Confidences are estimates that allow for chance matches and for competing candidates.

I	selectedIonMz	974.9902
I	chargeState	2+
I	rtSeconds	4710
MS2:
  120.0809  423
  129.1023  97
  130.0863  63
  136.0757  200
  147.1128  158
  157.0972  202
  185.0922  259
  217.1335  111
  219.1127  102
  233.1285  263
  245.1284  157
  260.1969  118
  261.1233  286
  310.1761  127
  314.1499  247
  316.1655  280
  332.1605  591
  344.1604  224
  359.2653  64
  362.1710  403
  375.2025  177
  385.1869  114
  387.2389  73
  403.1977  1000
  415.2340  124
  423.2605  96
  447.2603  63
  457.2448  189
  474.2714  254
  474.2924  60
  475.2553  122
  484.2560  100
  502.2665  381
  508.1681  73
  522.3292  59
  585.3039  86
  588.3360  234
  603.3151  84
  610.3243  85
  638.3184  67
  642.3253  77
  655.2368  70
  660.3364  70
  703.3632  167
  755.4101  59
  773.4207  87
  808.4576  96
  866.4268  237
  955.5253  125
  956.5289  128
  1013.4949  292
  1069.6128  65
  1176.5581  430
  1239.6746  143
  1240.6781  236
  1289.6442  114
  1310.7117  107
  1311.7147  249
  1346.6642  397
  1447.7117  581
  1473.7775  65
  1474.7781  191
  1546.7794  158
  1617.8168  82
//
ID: SPFAVTGLYFYDNDVIK
How sure: near certain, 99%
Chemical formula: C93H133N19O27
Explained intensity: 71%
Bonds covered: 15 of 16
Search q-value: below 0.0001
Protein's organism: Sulfurospirillum multivorans
Observed mass: 1947.966 Da
Residues the ladder does not order: S1-P2
Fragment assignments:
120.0809,immonium F
129.1023,y(1)-H2O
130.0863,y(1)-NH3
136.0757,immonium Y
147.1128,y(1)
157.0972,a(2)
185.0922,b(2)
217.1335,PF-CO internal
219.1127,FA internal
245.1284,PF internal
260.1969,y(2)
314.1499,b(3)-H2O
316.1655,PFA internal
332.1605,b(3)
359.2653,y(3)
375.2025,a(4)
385.1869,b(4)-H2O
403.1977,b(4)
415.2340,PFAV internal
474.2714,a(5)
474.2924,y(4)
484.2560,b(5)-H2O
502.2665,b(5)
508.1681,YDND internal
585.3039,b(6)-H2O
588.3360,y(5)
603.3151,b(6)
642.3253,b(7)-H2O
660.3364,b(7)
703.3632,y(6)
755.4101,b(8)-H2O
773.4207,b(8)
866.4268,y(7)
1013.4949,y(8)
1176.5581,y(9)
1289.6442,y(10)
1346.6642,y(11)
1447.7117,y(12)
1546.7794,y(13)
1617.8168,y(14)

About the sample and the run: Organisms in this study: Sulfurospirillum multivorans and Sulfurospirillum cavolei NBRC 109482. Sample conditions: material: cells; extract: crude extract, short SDS gel cleanup. Digestion was done with trypsin. Instrument = Orbitrap Fusion; fragmentation = HCD.